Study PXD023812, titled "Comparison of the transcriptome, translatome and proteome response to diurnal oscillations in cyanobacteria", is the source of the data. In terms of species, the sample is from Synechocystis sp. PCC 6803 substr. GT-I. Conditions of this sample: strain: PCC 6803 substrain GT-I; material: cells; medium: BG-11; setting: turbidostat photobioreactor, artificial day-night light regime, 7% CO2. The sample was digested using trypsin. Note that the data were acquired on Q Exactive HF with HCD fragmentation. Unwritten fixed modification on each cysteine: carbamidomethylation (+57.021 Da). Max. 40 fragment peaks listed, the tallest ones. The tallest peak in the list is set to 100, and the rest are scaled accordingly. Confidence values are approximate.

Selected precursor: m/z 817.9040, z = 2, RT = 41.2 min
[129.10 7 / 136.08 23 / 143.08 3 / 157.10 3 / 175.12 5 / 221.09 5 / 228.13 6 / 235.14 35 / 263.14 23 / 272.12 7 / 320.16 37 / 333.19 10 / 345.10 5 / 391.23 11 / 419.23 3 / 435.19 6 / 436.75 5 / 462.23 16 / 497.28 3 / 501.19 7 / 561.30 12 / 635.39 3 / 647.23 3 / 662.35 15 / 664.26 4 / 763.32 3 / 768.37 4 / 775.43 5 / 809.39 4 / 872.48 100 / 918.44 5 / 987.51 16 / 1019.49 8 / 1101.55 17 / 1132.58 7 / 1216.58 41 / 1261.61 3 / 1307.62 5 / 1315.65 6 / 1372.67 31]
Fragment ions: y1 = 175.12 | y3 = 333.19 | y4 = 462.23 | y5 = 561.30 | y6 = 662.35 | y7 = 775.43 | y8 = 872.48 | y8 2+ = 436.75 | y9 = 987.51 | y10 = 1101.55 | y11 = 1216.58 | y12 = 1315.65 | y13 = 1372.67 | y14 2+ = 768.37 | b2 = 263.14 | b3 = 320.16 | b4 = 419.23 | b7 = 763.32 | a2 = 235.14 | a4 = 391.23 | prec-NH3 2+ = 809.39 | int GV-CO = 129.10 | int GV = 157.10 | int YG = 221.09 | int DND = 345.10 | int YGVD = 435.19 | imm. Y = 136.08
Matches: {"VYGVDNDPLTVESAR": "99%"}
Modified residues: none
Chemical formula: C70H111N19O26
Error: -0.8 ppm
Matched intensity: 87%
Bond coverage: 13 of 14
From protein: Ribosomal protein L11 methyltransferase (prmA, P73820)
Protein positions: 182-196
Organism: Synechocystis sp.
Order not fixed by the main ion series: S13-A14
Looks chimeric with: AAETELTVAEDLDEK [z=2] - b2 = 143.08 | b3 = 272.12 | y8 = 918.44 | y9 = 1019.49 | y10 = 1132.58 | y11 = 1261.61